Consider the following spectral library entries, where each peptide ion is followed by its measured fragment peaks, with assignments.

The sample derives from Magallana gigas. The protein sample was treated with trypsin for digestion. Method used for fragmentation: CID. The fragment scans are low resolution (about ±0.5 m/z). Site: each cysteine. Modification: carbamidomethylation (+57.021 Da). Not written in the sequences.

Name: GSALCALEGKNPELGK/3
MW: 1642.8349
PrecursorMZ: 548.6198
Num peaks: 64
171.17 2
198.08 2
272.29 1
289.33 1
301.33 1
307.40 2
329.31 2
334.26 1
421.91 4
449.67 1
471.44 4
476.88 2
477.48 1
486.38 4 y9++
491.79 11
500.78 16 y14+++
506.97 1
513.52 2
515.46 2
522.10 1
524.63 1
527.60 1
528.35 1
529.57 1
530.28 2
531.21 3
532.52 2
533.75 2
536.68 10
537.30 4
538.30 1
539.34 4
542.02 2
542.72 3
570.31 2
570.97 2
578.48 5 y11++
584.42 1
606.03 9
606.87 1
613.53 2
614.40 1
650.08 1
655.60 11 b13-H2O++
656.43 2
657.40 3 y6
658.62 36 y12++
673.56 2
706.66 4
707.69 1
713.78 2
715.11 27 y13++
716.00 4
723.60 2
727.58 2
728.58 2
737.13 100
737.98 20
750.65 24 y14++
751.50 3
756.63 5
757.59 1
780.65 2
781.52 2
Confidence in the match: very high, 99%

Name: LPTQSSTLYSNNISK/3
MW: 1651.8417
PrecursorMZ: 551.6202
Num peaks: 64
200.12 11
228.10 19
242.14 9
365.29 11
371.28 10
404.39 24
405.82 43 b8-H2O++
413.33 81 y7++
414.73 15 b8++
444.48 12
461.03 20
469.78 16 y8++
487.34 9
494.33 29
495.15 9
496.22 35 b9++
496.84 8
504.26 16
511.36 13
520.35 9 y9++
525.20 10
526.36 10
527.30 9
529.28 9
530.54 9
533.00 29
533.90 34
535.13 9
539.85 100 b10++
542.00 69
542.94 62
543.85 14
572.34 14
575.24 19 y5
617.26 27
645.44 9
653.96 14 b12++
658.77 17
659.41 12
662.35 78 y6
663.29 16 y6 isotope
697.38 27 b7-H2O
710.46 55 b13++
715.35 43 b7
716.33 9 b7 isotope
730.46 8
745.20 9
746.42 13
753.94 36 b14++
760.39 19
761.51 13
762.44 10
807.40 19
808.34 12
825.40 66 y7
826.39 11 y7 isotope
828.43 66 b8
829.45 15 b8 isotope
859.41 27
860.42 16
873.49 34
874.44 38
875.41 11
890.44 8
Confidence in the match: very high, 99%